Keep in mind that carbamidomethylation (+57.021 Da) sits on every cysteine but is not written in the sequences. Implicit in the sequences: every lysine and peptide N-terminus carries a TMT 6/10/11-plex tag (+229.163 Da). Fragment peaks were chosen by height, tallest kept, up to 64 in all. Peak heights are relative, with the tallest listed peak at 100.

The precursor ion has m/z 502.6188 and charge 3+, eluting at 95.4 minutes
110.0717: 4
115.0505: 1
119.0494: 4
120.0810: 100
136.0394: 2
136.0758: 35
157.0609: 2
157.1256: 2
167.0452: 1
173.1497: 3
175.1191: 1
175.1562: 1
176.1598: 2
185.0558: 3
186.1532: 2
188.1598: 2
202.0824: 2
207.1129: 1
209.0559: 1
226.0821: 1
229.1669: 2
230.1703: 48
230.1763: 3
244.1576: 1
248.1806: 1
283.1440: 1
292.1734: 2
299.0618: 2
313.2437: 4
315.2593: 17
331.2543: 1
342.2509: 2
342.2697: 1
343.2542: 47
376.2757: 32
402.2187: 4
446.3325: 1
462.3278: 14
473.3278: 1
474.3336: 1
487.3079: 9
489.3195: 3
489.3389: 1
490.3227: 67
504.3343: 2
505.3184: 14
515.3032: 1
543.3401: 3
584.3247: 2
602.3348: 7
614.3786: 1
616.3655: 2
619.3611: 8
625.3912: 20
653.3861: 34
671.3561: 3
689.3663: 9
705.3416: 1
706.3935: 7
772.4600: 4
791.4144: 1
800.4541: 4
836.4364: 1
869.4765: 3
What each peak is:
- 120.0810: immonium F
- 490.3227: b2
- 230.1703: intact tag
- 343.2542: b1
- 136.0758: immonium Y
- 653.3861: b3
- 376.2757: y1
- 625.3912: a3
- 315.2593: a1
- 462.3278: a2
- 505.3184: y2
- 689.3663: y4-NH3
- 487.3079: y2-H2O
- 619.3611: y3
- 602.3348: y3-NH3
- 706.3935: y4
- 800.4541: b4
- 772.4600: a4
- 869.4765: b5-H2O
- 202.0824: int SN
- 244.1576: y2-H2O++
- 836.4364: y5-NH3
Peptide: LFYFSNEK
Est. probability: 0.99
Share of listed intensity explained: 86%; Organism: Homo sapiens; Stretches of unproven order: none

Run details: Origin (species): Homo sapiens. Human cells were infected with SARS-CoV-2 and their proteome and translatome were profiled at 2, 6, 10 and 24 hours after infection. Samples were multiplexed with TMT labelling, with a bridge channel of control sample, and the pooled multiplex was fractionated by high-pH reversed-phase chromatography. Protease for the digest: trypsin. Recorded with HCD fragmentation (instrument: Q Exactive HF).